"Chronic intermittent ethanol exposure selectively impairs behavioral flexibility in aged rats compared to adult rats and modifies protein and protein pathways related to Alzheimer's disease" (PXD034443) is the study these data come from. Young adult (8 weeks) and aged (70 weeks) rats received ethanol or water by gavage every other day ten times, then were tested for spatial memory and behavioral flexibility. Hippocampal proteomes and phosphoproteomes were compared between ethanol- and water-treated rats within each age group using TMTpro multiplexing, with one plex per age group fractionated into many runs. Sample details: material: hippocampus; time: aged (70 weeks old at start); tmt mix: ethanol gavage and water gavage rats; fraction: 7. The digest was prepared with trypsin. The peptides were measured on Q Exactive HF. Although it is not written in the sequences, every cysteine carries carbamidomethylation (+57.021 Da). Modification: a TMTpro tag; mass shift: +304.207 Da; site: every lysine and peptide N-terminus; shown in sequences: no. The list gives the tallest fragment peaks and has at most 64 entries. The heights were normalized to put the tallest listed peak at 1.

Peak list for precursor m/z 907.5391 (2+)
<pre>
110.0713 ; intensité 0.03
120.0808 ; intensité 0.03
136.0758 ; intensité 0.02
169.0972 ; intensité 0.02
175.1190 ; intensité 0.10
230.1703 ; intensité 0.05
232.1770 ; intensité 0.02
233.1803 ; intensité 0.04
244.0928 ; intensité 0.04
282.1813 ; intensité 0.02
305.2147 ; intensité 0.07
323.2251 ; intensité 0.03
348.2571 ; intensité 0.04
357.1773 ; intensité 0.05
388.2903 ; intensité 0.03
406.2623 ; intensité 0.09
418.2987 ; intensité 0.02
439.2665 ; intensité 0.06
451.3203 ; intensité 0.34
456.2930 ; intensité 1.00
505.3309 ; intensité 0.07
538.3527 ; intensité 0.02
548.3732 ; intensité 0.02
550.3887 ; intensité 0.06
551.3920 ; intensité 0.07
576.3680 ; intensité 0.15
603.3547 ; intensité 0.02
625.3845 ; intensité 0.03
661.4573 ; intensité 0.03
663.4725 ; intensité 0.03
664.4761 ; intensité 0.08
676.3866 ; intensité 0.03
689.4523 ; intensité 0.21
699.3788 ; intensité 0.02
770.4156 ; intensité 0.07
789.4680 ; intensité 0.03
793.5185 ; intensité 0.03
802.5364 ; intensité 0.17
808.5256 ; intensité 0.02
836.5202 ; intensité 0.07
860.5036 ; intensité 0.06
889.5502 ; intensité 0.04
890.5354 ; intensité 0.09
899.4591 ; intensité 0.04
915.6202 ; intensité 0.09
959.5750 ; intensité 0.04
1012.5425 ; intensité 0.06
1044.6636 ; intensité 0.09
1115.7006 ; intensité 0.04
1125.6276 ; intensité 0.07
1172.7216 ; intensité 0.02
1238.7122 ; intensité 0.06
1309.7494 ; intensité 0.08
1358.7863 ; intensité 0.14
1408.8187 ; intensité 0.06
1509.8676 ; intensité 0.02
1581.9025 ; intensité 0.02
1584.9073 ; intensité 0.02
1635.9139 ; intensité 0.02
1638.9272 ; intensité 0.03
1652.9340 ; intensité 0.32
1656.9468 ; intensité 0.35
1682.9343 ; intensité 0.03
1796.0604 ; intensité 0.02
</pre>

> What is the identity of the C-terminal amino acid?
The residue is arginine (R).

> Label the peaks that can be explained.
| m/z | ion |
|---|---|
| 175.1190 | y1 |
| 456.2930 | y4 |
| 699.3788 | y7 |
| 770.4156 | y8 |
| 899.4591 | y9 |
| 1012.5425 | y10 |
| 1125.6276 | y11 |
| 1238.7122 | y12 |
| 1309.7494 | y13 |
| 1408.8187 | y14 |
| 406.2623 | b1 |
| 505.3309 | b2 |
| 576.3680 | b3 |
| 689.4523 | b4 |
| 802.5364 | b5 |
| 915.6202 | b6 |
| 1044.6636 | b7 |
| 1115.7006 | b8 |
| 1172.7216 | b9 |
| 1358.7863 | b11 |
| 439.2665 | y4-NH3 |
| 548.3732 | a3 |
| 661.4573 | a4 |
| 169.0972 | internal PA |
| 244.0928 | internal GAD |
| 282.1813 | internal PAL |
| 305.2147 | intact tag |

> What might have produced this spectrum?
TVALLLEAGADPALR
Probability correct: 0.99
Other contenders: none close

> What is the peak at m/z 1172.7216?
The peak at m/z 1172.7216 is assigned to b9, which represents the first 9 residues (TVALLLEAG), charge 1+.

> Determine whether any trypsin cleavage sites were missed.
It has none.

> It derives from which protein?
Ankyrin repeat domain 29 (Ankrd29, A0A8I6A693), residues 258 to 272; it is shared, with other genes numbering 1.